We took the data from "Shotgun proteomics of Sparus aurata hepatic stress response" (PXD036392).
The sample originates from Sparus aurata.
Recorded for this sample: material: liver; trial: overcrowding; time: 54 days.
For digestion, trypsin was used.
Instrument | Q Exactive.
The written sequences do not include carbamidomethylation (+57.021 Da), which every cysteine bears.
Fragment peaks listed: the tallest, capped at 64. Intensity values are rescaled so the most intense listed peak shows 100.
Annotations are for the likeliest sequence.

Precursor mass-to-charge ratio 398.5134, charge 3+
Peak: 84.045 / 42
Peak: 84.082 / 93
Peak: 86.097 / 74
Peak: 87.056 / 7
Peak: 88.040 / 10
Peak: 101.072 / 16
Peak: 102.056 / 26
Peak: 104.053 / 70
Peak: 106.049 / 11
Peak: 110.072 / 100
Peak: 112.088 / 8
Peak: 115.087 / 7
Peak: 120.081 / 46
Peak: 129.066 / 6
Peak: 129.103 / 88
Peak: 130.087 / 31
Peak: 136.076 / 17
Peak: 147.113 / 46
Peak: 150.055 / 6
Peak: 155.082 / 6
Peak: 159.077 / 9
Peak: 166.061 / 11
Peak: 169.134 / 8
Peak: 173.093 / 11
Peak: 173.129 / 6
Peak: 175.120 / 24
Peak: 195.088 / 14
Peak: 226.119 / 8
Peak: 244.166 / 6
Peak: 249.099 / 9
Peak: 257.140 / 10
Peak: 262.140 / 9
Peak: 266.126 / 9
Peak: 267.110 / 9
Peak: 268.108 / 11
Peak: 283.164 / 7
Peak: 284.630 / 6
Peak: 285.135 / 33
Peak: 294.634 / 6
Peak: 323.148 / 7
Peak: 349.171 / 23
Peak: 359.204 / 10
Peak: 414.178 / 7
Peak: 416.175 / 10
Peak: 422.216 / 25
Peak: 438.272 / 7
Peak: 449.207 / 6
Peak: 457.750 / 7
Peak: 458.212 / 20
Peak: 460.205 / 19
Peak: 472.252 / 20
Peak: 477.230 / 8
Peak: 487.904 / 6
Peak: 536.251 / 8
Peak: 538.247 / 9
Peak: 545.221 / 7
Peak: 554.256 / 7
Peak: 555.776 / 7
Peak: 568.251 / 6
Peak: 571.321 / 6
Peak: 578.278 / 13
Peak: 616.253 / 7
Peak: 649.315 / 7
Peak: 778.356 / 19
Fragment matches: 84.045 (Imm-E-H2O) | 84.082 (Imm-K-NH3) | 88.040 (Imm-D) | 101.072 (Imm-Q) | 102.056 (Imm-E) | 104.053 (Imm-M) | 110.072 (Imm-H) | 120.081 (Imm-F) | 129.103 (y1-H2O) | 130.087 (y1-NH3) | 147.113 (y1) | 262.140 (y2) | 349.171 (y3) | 414.178 (b7-H2O^2) | 416.175 (b3) | 449.207 (y8-H2O^2) | 458.212 (y8^2) | 460.205 (y4-NH3) | 477.230 (y4) | 545.221 (b4) | 578.278 (y5) | 616.253 (b5) | 649.315 (y6) | 778.356 (y7)
Best hit: MFHEATQSDK
Conf.: 0.99
Calculated monoisotopic mass: 1192.5183 Da
Intensity explained: 61%
Cleavages seen: 8 of 9
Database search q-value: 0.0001
Protein: C-1-tetrahydrofolate synthase, cytoplasmic (MTHFD1, A0A671XDP8)
Protein positions: 463-472
Stretches of unproven order: M1-F2